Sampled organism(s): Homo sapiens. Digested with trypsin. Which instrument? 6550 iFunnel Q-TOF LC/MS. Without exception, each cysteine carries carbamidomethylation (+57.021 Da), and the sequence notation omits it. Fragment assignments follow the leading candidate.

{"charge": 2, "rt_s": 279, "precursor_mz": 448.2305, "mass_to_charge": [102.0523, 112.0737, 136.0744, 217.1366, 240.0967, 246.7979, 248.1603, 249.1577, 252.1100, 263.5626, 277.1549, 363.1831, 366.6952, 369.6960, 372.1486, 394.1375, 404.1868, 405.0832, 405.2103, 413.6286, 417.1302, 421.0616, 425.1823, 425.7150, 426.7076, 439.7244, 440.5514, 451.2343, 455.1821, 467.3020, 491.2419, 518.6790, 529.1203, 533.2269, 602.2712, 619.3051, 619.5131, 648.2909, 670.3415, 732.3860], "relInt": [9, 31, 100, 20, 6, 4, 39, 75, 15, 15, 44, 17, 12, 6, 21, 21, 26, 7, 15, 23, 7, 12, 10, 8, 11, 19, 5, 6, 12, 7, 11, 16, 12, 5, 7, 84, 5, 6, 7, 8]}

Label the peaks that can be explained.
[(136.0744, "Y immonium"), (248.1603, "y2"), (249.1577, "a2"), (277.1549, "b2"), (363.1831, "y3"), (366.6952, "y6^2"), (372.1486, "internal-QQD"), (405.2103, "b3"), (439.7244, "precursor-NH3^2"), (491.2419, "y4"), (602.2712, "y5-NH3"), (619.3051, "y5"), (648.2909, "b5"), (732.3860, "y6")]

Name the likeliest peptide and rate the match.
YIQQDTK 0.95

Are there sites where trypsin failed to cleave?
No, none.

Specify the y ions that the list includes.
y2, y3, y4, y5 and y6.

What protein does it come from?
Annexin A2 (ANXA2, P07355), residues 318 to 324; the same sequence is also encoded elsewhere (other genes: 1).